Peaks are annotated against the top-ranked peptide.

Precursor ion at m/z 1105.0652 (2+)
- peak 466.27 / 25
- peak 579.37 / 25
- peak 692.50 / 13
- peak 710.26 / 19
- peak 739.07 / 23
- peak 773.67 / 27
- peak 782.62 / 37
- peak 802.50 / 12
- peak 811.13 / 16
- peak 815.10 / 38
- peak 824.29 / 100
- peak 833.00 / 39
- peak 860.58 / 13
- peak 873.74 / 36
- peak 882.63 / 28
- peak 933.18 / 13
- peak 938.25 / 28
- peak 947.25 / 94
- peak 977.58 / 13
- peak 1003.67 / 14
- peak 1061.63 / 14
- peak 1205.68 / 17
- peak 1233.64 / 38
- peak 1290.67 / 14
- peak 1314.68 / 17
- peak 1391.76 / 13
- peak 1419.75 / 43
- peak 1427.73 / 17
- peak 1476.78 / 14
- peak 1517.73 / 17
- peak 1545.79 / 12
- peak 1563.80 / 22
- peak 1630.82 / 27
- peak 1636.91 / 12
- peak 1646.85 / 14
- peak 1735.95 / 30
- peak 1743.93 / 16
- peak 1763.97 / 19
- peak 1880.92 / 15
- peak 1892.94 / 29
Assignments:
y(14)	1517.73
y(15) +I	1630.82
y(16) +I	1743.93
y(17) +H	1880.92
b(5)	466.27
b(6) +I	579.37
b(7) +I	692.50
b(9) +RE	977.58
b(11) +QQ	1233.64
b(12) +G	1290.67
b(13) +E	1419.75
b(14) +G	1476.78
b(14) 2+	739.07
b(15) +S	1563.80
b(15) 2+	782.62
b(16) 2+ +T	833.00
b(17) +V	1763.97
b(17) 2+	882.63
b(18) +E	1892.94
b(18) 2+	947.25
b(19) 2+ +I	1003.67
b(15)-H2O	1545.79
b(16)-H2O	1646.85
a(11)	1205.68
a(13)	1391.76
a(17)	1735.95
Leading candidate: TAGVHIIREQQGEGSTVEINA (prob. 99%)
Mods: none
Calculated mass: 2208.1135 Da
Error: +1.1 ppm
Matched intensity: 64%
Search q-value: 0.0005
Taxon: Pogona vitticeps
Measured neutral mass: 2208.116 Da
Order taken from the database: T1-V4, R8-E9, N20-A21

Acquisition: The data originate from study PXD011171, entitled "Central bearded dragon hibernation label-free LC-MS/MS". The sample material stems from Pogona vitticeps. The protein sample was treated with trypsin for digestion. The peptides were measured on Orbitrap Fusion Lumos. MS2 resolution: low (0.5 m/z tolerance).